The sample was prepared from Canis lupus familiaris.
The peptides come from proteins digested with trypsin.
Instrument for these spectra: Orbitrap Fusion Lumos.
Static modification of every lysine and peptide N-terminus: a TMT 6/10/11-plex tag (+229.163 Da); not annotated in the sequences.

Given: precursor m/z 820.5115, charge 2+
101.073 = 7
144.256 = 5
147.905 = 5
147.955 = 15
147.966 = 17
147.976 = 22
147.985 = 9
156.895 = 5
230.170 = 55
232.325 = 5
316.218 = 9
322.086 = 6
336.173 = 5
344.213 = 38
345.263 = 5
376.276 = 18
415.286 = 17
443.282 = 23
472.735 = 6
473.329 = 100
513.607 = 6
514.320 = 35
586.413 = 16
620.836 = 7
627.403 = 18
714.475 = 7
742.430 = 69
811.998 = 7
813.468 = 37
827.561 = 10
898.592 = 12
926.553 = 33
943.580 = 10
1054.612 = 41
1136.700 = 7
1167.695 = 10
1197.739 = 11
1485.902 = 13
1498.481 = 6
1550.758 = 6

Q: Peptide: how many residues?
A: Peptide length = 11 residues.

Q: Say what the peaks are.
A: 376.276 is y1 | 473.329 is y2 | 586.413 is y3 | 714.475 is y4 | 827.561 is y5 | 898.592 is y6 | 1197.739 is y9 | 344.213 is b1 | 443.282 is b2 | 514.320 is b3 | 627.403 is b4 | 742.430 is b5 | 813.468 is b6 | 926.553 is b7 | 1054.612 is b8 | 1167.695 is b9 | 316.218 is a1 | 415.286 is a2 | 811.998 is p-NH3++ | 101.073 is imm. Q | 230.170 is whole tag

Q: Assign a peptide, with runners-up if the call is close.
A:
* NVALDALQLPK [99%]

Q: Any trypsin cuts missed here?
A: It has none.